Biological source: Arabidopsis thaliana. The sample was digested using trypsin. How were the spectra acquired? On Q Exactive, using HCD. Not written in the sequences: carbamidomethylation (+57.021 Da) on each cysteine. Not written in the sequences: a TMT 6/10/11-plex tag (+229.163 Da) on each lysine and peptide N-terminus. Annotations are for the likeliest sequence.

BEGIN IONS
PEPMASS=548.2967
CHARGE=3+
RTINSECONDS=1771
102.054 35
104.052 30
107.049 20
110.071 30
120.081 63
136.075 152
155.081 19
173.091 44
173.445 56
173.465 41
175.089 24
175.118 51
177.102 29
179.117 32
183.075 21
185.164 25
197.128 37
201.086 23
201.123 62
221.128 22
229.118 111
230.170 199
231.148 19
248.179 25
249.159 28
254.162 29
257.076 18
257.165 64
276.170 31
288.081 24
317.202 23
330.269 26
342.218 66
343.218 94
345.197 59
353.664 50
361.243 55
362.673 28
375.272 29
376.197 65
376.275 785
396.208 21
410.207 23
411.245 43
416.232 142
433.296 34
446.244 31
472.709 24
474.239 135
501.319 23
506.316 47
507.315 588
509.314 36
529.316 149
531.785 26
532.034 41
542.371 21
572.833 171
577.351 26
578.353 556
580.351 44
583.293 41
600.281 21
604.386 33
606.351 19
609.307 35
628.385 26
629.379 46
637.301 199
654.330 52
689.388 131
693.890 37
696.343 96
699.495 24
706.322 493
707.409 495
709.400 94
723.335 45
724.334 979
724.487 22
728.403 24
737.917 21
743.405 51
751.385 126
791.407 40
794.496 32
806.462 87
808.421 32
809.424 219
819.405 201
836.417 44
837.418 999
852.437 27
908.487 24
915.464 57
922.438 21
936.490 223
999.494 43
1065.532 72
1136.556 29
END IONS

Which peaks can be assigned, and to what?
y1 +K = 376.275, y2 +M = 507.315, y2 2+ = 254.162, y3 +A = 578.353, y5 +VE = 806.462, b1 +D = 345.197, b2 +E = 474.239, b3 +Y = 637.301, b4 +S = 724.334, b5 +L = 837.418, b6 +V = 936.490, b7 +E = 1065.532, b8 +A = 1136.556, y4-H2O = 689.388, b4-H2O = 706.322, b5-H2O = 819.405, a1 = 317.202, a2 = 446.244, a3 = 609.307, a4 = 696.343, a5 = 809.424, a6 = 908.487, internal-EA-CO = 173.091, internal-EA-H2O = 183.075, internal-EA = 201.086, internal-SL = 201.123, internal-VE = 229.118, immonium E = 102.054, immonium M = 104.052, immonium Y = 136.075, intact tag = 230.170

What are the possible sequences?
DEYSLVEAMK
Posterior probability: 99%